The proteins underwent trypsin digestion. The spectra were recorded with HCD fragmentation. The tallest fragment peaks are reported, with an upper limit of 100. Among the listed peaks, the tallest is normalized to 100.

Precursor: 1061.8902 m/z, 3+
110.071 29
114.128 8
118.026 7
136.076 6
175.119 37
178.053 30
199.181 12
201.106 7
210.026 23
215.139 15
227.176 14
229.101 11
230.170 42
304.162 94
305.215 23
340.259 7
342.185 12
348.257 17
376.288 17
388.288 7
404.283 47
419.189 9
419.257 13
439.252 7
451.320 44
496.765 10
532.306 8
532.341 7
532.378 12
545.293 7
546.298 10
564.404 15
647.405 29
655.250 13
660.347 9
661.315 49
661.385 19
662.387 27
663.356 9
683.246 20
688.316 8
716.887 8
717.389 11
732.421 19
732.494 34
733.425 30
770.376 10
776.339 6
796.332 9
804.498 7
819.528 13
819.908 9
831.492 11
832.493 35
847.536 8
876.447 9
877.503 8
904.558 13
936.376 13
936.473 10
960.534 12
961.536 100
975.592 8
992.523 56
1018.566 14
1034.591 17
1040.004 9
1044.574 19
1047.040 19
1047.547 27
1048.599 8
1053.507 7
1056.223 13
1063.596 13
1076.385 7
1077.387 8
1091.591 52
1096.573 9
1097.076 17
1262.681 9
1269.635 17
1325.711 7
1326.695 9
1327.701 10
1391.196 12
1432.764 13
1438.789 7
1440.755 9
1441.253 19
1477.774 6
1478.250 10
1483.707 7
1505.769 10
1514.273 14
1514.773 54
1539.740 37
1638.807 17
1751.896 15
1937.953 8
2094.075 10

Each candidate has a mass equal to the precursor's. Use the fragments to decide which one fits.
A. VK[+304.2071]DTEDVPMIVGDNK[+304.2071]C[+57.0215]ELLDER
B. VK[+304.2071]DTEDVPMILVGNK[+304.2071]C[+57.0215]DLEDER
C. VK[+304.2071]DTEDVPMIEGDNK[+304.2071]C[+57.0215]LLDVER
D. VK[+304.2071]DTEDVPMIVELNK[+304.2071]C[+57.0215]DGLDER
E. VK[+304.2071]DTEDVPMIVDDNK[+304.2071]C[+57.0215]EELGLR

B: VK[+304.2071]DTEDVPMILVGNK[+304.2071]C[+57.0215]DLEDER.

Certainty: 99%
Ions assigned: [(175.119, "y(1)+"), (304.162, "y(2)+"), (305.215, "intact tag"), (342.185, "int(PMI)"), (419.189, "y(3)+"), (439.252, "b(5)++"), (496.765, "b(6)++"), (532.378, "b(2)+"), (546.298, "b(7)++"), (647.405, "b(3)+"), (660.347, "b(9)++"), (661.315, "y(5)+"), (716.887, "b(10)++"), (717.389, "b(10)++ 13C"), (770.376, "y(10)++"), (776.339, "y(6)+"), (819.908, "y(11)++"), (876.447, "y(12)++"), (877.503, "b(5)+"), (936.376, "y(7)+"), (992.523, "b(6)+"), (1047.040, "y(15)++"), (1047.547, "y(15)++ 13C"), (1056.223, "prec-NH3+++"), (1063.596, "a(7)+"), (1091.591, "b(7)+"), (1096.573, "y(16)++"), (1097.076, "y(16)++ 13C"), (1432.764, "b(10)+"), (1440.755, "b(20)++"), (1441.253, "b(20)++ 13C"), (1539.740, "y(10)+"), (1638.807, "y(11)+"), (1751.896, "y(12)+")]